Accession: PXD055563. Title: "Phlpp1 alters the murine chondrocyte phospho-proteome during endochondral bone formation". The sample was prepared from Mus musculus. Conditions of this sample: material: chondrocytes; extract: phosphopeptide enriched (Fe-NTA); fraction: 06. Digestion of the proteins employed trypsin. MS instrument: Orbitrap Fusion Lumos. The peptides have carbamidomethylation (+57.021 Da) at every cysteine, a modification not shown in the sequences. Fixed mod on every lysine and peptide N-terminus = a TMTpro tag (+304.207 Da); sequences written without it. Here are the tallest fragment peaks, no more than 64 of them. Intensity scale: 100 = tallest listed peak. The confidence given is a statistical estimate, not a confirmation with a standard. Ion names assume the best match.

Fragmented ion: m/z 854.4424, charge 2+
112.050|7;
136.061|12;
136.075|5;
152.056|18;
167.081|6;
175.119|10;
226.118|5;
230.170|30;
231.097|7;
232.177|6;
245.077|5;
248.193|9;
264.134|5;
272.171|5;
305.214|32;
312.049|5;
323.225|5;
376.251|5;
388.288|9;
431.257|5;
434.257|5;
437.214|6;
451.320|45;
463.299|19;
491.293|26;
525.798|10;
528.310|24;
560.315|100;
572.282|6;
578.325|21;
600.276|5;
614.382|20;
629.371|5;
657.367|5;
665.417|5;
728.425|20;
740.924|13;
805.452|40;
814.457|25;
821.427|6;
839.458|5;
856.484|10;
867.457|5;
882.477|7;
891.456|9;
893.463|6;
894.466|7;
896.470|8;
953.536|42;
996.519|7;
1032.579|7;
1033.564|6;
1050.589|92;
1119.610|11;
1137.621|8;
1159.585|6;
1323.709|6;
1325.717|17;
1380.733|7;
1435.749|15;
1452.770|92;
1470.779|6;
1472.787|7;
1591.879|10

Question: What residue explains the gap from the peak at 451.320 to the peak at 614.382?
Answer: With a residue mass of 163.063, tyrosine (Y) matches the gap of 163.062.

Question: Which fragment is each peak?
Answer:
y1: 451.320
y2: 614.382
y3: 728.425
y4: 856.484
y5: 953.536
y6: 1050.589
y6²⁺: 525.798
b1: 491.293
y4-NH3: 839.458
y6-NH3: 1033.564
y7-H3PO4: 1119.610
b2-H3PO4: 560.315
b3-H3PO4: 657.367
b5-H3PO4: 882.477
b6-H3PO4: 996.519
b7-H3PO4: 1159.585
a1: 463.299
prec-H3PO4²⁺: 805.452
internal PQ: 226.118
internal PPQN: 437.214
internal PPQNY: 600.276
imm(Y): 136.075
whole tag: 305.214

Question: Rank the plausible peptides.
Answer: WS(+79.97)PPQNYK
Reliability: 99%